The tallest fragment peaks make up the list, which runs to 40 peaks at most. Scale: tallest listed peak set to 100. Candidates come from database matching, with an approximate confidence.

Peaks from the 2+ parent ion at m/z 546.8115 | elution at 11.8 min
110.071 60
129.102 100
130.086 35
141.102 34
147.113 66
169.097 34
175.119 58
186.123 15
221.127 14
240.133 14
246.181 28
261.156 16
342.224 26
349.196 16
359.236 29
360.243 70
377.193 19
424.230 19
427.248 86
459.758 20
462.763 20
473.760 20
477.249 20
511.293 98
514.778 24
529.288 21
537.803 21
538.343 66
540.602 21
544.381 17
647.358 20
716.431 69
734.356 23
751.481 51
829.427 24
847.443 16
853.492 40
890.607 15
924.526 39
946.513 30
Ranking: {"APAHGDGKLVK": "99%"}
Modifications: none
Calculated monoisotopic mass: 1091.6087 Da
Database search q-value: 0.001
Species: Akkermansia muciniphila
Peptide ends: one end was not made by the enzyme
Stretches of unproven order: G5-D6, G7-K8
Peak annotations: {"129.102": "y1-H2O", "511.293": "y10^2+", "427.248": "y8^2+", "716.431": "y7", "147.113": "y1", "110.071": "imm. H", "853.492": "y8", "924.526": "y9", "130.086": "y1-NH3", "169.097": "b2", "141.102": "a2", "946.513": "b10", "246.181": "y2", "829.427": "b9-H2O", "734.356": "b8", "537.803": "precursor-H2O^2+", "462.763": "y9^2+", "473.760": "b10^2+", "377.193": "b4", "544.381": "y5", "349.196": "a4", "847.443": "b9", "186.123": "internal GK", "240.133": "b3"}

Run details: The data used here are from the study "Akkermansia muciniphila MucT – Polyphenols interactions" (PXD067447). This one is from Akkermansia muciniphila ATCC BAA-835. The sample: strain: MucT (ATCC BAA-835); material: cells; medium: basal medium; treatment: vehicle control; time: 12 h. Protein digestion was performed with trypsin. Acquisition: HCD on Orbitrap Exploris 480.